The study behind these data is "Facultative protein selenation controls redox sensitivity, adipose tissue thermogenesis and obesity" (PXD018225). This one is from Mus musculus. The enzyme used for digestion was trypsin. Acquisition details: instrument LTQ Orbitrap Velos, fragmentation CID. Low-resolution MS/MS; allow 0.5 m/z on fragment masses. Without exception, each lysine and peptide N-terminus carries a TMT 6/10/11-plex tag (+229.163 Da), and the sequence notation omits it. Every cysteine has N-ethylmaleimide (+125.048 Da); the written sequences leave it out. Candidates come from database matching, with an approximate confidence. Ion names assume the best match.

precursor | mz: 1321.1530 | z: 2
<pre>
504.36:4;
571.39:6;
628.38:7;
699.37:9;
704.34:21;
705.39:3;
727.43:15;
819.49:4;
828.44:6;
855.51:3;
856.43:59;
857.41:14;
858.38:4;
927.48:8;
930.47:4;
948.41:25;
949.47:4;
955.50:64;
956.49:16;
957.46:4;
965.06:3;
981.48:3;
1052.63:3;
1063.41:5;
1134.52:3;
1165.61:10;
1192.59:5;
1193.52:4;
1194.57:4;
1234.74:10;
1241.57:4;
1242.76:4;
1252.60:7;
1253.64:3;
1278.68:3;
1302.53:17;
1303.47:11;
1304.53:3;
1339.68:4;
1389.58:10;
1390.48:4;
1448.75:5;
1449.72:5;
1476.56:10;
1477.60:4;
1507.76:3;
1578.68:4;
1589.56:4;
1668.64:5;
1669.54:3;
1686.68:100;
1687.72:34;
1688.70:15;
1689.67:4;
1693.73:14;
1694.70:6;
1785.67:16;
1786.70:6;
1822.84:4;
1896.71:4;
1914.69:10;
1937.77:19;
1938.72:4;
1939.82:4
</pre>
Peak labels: 504.36 = y4; 571.39 = b2; 628.38 = b3; 699.37 = a4; 704.34 = y6; 705.39 = y6 iso1; 727.43 = b4; 819.49 = y7; 828.44 = a5; 856.43 = b5; 857.41 = b5 iso1; 927.48 = a6; 930.47 = y8-H2O; 948.41 = y8; 949.47 = y8 iso1; 955.50 = b6; 956.49 = b6 iso1; 1052.63 = b7; 1063.41 = y9; 1134.52 = y10; 1165.61 = b8; 1234.74 = b9-H2O; 1252.60 = b9; 1253.64 = b9 iso1; 1302.53 = y12; 1303.47 = y12 iso1; 1339.68 = b10; 1389.58 = y13; 1390.48 = y13 iso1; 1476.56 = y14; 1477.60 = y14 iso1; 1507.76 = b12; 1578.68 = b13; 1589.56 = y15; 1668.64 = y16-H2O; 1669.54 = y16-H2O iso1; 1686.68 = y16; 1687.72 = y16 iso1; 1693.73 = b14; 1694.70 = b14 iso1; 1785.67 = y17; 1786.70 = y17 iso1; 1822.84 = b15; 1914.69 = y18; 1937.77 = b16; 1938.72 = b16 iso1
Suggested sequence: LCGVEVPLSSPAADEDAETEVR
Est. probability: 99%
Modified residues: only the fixed ones | Elemental formula: C109[13C]4H182N27[15N]O42S | Theoretical neutral mass: 2640.2792 Da | Mass error: +4.6 ppm | Matched intensity: 88% | Bonds covered: 15 of 21 | Organism: Mus musculus